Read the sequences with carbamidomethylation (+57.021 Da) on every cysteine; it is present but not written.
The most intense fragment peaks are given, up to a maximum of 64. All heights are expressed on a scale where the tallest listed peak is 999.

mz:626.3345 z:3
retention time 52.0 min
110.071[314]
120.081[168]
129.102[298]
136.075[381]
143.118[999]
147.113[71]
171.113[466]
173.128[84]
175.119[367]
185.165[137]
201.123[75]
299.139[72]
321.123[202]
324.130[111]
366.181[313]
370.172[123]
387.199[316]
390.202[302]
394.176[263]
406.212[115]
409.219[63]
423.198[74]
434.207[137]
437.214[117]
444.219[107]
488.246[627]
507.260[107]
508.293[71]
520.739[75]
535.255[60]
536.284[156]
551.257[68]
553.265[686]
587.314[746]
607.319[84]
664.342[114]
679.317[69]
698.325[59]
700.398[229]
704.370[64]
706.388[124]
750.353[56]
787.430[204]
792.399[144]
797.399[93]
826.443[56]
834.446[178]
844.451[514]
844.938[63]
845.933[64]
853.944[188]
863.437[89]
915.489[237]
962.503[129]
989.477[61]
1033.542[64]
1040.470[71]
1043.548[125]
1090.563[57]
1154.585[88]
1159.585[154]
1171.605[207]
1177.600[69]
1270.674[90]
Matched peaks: {"175.119": "y1", "387.199": "y3", "488.246": "y4", "587.314": "y5", "700.398": "y6", "787.430": "y7", "844.451": "y8", "915.489": "y9", "1043.548": "y10", "1171.605": "y11", "1270.674": "y12", "704.370": "y13++", "797.399": "y15++", "853.944": "y16++", "171.113": "b2", "607.319": "b6", "706.388": "b7", "834.446": "b8", "962.503": "b9", "1033.542": "b10", "1090.563": "b11", "1177.600": "b12", "370.172": "y3-NH3", "826.443": "y8-H2O", "1154.585": "y11-NH3", "844.938": "y16-H2O++", "1159.585": "b12-H2O", "143.118": "a2", "173.128": "int SL-CO", "201.123": "int SL", "324.130": "int GEH", "423.198": "int GEHV", "437.214": "int LGEH", "110.071": "Imm-H"}
Proposed peptide: AVLGEHVQQAGSLVTPDR [99%]
Modified residues: none | Calculated mass: 1875.9803 Da | Mass error: +0.7 ppm | Matched intensity: 62% | Bonds covered: 14 of 17 | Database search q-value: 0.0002 | Measured neutral mass: 1875.982 Da | Residues whose order the peaks leave open: A1-V2, G4-E5, P16-D17

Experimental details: Proteolytic enzyme: trypsin. Acquisition: HCD on Orbitrap Exploris 480.